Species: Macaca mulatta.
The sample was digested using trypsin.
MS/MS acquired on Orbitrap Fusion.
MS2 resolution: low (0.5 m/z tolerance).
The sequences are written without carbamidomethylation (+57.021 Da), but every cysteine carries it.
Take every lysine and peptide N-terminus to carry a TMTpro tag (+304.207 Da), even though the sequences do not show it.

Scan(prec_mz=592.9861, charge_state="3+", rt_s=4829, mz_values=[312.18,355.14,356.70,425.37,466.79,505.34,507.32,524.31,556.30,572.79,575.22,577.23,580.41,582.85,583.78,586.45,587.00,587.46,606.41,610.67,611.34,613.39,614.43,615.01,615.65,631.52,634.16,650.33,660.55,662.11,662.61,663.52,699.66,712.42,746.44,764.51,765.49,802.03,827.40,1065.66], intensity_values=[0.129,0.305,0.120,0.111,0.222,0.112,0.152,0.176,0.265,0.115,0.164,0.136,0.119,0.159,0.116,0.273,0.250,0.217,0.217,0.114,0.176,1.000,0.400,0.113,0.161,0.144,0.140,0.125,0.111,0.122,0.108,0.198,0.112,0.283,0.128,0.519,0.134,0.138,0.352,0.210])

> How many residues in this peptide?
The peptide has 13 residues.

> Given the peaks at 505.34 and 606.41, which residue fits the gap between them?
The separation is 101.07, consistent with threonine (T) at residue mass 101.05.

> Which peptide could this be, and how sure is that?
1. SLTGTWDVGMLHR	0.99

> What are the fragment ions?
{"312.18": "y2", "425.37": "y3", "556.30": "y4", "613.39": "y5", "712.42": "y6", "356.70": "y6++", "827.40": "y7", "507.32": "y8++", "586.45": "y10++", "505.34": "b2", "606.41": "b3", "663.52": "b4", "764.51": "b5", "1065.66": "b7", "582.85": "b8++", "611.34": "b9++", "802.03": "b12++", "746.44": "b5-H2O", "466.79": "b6-H2O++", "524.31": "b7-H2O++", "614.43": "y5 iso1", "765.49": "b5 iso1"}

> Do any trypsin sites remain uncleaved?
The peptide contains none.

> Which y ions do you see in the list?
y2, y3, y4, y5, y6, y7, y8 and y10.

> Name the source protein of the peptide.
Alpha-mannosidase (EGK_15552, G7MSI5), residues 954 to 966; the same sequence is also encoded elsewhere (other genes: 1).